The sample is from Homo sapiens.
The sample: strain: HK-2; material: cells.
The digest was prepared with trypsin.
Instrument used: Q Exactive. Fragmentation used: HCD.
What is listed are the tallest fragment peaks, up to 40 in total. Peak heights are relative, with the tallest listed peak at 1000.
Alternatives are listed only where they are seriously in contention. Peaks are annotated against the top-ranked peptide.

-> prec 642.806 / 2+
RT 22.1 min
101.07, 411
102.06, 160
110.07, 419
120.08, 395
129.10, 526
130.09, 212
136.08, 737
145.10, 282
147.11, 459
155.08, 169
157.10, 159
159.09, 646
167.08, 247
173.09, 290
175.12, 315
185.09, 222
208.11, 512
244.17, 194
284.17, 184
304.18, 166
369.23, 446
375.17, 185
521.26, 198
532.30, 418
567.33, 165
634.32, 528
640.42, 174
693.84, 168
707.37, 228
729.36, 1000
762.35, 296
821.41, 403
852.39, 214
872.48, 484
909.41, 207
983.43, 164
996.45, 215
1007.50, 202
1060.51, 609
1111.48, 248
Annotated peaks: {"y1": 147.11, "y5": 521.26, "y7": 707.37, "y8": 821.41, "y9": 1007.50, "y1-H2O": 129.10, "y1-NH3": 130.09, "immonium Y": 136.08, "immonium W": 159.09}
Proposed sequence: GGYWNSVSDTAK - probable, 90%
Elemental formula: C56H81N15O20 | Calculated monoisotopic mass: 1283.5782 Da | Explained intensity: 27% | Bond coverage: 5 of 11 | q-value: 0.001 | Protein match: Ribosomal protein S6 kinase alpha-3 (RPS6KA3, P51812) | Species: Homo sapiens | Cleavage: one end was not made by the enzyme